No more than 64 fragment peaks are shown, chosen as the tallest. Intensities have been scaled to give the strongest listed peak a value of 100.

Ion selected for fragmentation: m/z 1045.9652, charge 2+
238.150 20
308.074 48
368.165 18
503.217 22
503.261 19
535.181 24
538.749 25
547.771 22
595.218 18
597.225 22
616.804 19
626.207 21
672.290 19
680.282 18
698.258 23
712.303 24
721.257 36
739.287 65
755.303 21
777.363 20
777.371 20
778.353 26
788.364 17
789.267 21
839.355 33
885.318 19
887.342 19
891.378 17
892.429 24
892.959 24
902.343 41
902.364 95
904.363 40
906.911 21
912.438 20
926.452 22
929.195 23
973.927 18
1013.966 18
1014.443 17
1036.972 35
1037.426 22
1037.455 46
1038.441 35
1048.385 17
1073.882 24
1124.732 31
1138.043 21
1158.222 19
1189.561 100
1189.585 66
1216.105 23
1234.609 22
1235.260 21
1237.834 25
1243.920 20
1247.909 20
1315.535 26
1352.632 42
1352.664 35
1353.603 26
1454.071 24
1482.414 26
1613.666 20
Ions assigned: 308.074 = b2+; 739.287 = b6+; 777.371 = y6+; 885.318 = b7-NH3+; 892.429 = y15++; 902.364 = b7+; 1013.966 = parent-CH4SO++; 1036.972 = parent-H2O++; 1037.455 = parent-NH3++; 1189.585 = y10+; 1352.632 = y11+
Interpretation: C[Carbamidomethyl]M[Oxidation]INGFYPSDISVEWEK (30%); alternatively other (70%)
Precursor neutral mass: 2089.916 Da

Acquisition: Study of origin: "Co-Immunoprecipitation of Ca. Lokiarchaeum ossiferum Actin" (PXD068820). In terms of species, the sample is from Candidatus Lokiarchaeum ossiferum. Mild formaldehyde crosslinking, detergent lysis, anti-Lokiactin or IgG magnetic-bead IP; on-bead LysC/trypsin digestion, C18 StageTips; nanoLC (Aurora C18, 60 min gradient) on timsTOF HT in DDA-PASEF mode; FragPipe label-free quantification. Recorded for this sample: material: formaldehyde-crosslinked cell lysate; treatment: anti-Lokiactin antibody pull-down; extract: immunoprecipitation, on-bead digest. enzyme=trypsin. The mass spectrometer used for acquisition was timsTOF HT.